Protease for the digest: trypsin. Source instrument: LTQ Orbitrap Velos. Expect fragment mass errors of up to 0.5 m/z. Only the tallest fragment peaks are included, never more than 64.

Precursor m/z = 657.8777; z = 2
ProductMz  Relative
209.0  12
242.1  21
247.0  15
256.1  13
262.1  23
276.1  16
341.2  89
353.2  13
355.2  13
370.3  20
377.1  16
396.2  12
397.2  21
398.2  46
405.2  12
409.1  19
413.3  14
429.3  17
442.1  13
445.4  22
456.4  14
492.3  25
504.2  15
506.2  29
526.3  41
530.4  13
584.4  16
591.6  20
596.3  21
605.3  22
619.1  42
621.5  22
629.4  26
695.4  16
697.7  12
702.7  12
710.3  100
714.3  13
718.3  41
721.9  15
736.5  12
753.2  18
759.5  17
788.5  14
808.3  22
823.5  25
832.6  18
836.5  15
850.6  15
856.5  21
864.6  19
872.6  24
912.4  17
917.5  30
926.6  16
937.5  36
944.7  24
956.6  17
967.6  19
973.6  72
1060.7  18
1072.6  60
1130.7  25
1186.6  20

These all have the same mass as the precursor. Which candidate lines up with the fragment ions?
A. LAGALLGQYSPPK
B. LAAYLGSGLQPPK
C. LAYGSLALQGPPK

LAYGSLALQGPPK (C). Totals of matched b and y ions: 6 for A, 4 for B and 11 for C.

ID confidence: 95%
What each peak is: 341.2 (y3) | 398.2 (y4) | 526.3 (y5) | 710.3 (y7) | 823.5 (y8) | 967.6 (y10) | 1130.7 (y11) | 405.2 (b4) | 492.3 (b5) | 605.3 (b6) | 917.5 (b9) | 956.6 (b10-H2O)